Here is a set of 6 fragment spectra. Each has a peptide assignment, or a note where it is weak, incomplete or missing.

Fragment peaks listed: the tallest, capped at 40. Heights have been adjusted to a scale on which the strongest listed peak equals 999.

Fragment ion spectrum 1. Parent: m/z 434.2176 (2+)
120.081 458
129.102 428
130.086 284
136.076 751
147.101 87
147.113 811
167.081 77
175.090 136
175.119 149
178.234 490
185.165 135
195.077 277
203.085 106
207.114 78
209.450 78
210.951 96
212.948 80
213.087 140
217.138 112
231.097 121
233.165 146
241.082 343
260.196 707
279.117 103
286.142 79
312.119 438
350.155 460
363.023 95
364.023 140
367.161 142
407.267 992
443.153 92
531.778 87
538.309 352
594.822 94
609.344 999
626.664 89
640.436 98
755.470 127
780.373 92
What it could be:
#1 EEAMFLK (prob. 0.95)
Mods: none
Calculated monoisotopic mass: 866.4208 Da
Precursor error: -0.2 ppm
Backbone bonds with an ion: 5 of 6
Source protein: Synembryn-A isoform X1 (LOC113508191, A0A7E5X3J2)
Protein's organism: Trichoplusia ni
Neutral mass: 866.421 Da
Identified fragments: 120.08 (immonium F); 129.10 (y1-H2O+); 130.09 (y1-NH3+); 147.11 (y1+); 175.09 (internal AM-CO); 203.09 (internal AM); 231.10 (a2+); 241.08 (b2-H2O+); 260.20 (y2+); 279.12 (internal MF); 312.12 (b3-H2O+); 350.16 (internal AMF); 407.27 (y3+); 443.15 (b4-H2O+); 538.31 (y4+); 609.34 (y5+)

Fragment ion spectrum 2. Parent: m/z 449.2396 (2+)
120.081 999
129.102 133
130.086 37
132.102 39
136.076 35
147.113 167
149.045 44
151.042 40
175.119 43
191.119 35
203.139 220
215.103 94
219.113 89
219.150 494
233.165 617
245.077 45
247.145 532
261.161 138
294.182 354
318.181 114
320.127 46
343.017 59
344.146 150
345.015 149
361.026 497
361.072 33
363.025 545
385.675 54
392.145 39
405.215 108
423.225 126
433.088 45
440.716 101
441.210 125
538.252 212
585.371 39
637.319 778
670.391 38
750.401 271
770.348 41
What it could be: none found
Neutral mass: 896.465 Da

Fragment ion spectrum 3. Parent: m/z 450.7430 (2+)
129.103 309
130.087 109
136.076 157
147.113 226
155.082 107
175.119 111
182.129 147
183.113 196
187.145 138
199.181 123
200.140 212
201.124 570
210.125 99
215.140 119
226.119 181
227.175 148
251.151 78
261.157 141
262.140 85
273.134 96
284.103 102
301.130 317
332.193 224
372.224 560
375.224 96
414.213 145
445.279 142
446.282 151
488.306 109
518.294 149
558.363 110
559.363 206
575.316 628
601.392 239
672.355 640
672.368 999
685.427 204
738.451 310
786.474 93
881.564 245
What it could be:
#1 DIPGLTER (prob. 0.80)
Neutral mass: 899.471 Da
Identified fragments: 175.12 (y1+); 201.12 (a2+); 518.29 (y4+); 575.32 (y5+); 672.37 (y6+)

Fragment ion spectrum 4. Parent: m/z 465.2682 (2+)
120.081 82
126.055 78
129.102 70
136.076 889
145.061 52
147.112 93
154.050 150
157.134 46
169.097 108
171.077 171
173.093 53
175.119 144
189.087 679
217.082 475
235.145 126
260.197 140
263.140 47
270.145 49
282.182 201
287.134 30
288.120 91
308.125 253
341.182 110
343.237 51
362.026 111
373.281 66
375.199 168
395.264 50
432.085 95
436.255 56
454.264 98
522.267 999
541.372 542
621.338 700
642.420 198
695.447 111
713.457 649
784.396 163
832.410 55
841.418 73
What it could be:
#1 SEATPAILK (prob. 0.95)
Mods: none
Calculated monoisotopic mass: 928.5229 Da
Precursor error: -1.2 ppm
Backbone bonds with an ion: 6 of 8
Source protein: Tetratricopeptide repeat protein 5-like (LOC113499909, A0A7E5W6N8)
Protein's organism: Trichoplusia ni
Neutral mass: 928.522 Da
Identified fragments: 129.10 (y1-H2O+); 147.11 (y1+); 189.09 (a2+); 217.08 (b2+); 260.20 (y2+); 270.15 (internal ATP); 282.18 (internal PAI); 288.12 (b3+); 341.18 (internal ATPA); 373.28 (y3+); 395.26 (internal PAIL); 541.37 (y5+); 642.42 (y6+); 695.45 (y7-H2O+); 713.46 (y7+)

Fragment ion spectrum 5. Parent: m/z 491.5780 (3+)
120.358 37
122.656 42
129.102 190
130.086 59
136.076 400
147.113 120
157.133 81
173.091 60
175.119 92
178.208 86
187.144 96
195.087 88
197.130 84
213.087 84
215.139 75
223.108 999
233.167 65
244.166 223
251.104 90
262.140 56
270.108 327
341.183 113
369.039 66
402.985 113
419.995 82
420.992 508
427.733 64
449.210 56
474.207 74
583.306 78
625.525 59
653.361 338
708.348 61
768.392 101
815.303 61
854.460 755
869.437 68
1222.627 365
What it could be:
#1 SYGPDVPHDVMKK (prob. 0.75)
Neutral mass: 1471.712 Da
Identified fragments: 129.10 (y1-H2O+); 130.09 (y1-NH3+); 136.08 (immonium Y); 147.11 (y1+); 197.13 (internal VP); 213.09 (internal PD); 223.11 (a2+); 251.10 (b2+); 270.11 (internal GPD); 427.73 (y7++); 583.31 (y10++); 708.35 (internal PHDVMK); 854.46 (y7+); 1222.63 (y11+)

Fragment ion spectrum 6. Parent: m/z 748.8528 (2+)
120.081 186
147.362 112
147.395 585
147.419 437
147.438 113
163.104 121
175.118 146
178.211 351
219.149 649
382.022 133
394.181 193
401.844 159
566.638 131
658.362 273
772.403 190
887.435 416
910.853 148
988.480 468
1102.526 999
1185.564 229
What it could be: none found
Neutral mass: 1495.691 Da

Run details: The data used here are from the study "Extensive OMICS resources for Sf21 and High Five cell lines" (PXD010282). Species in the dataset: Spodoptera frugiperda and Trichoplusia ni. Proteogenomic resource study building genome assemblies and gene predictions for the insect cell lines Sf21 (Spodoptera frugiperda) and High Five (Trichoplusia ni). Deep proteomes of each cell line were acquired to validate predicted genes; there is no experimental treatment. Proteolysis was carried out with trypsin. The peak lists were processed by MaxQuant, which moves fragments of known charge to their 1+ m/z.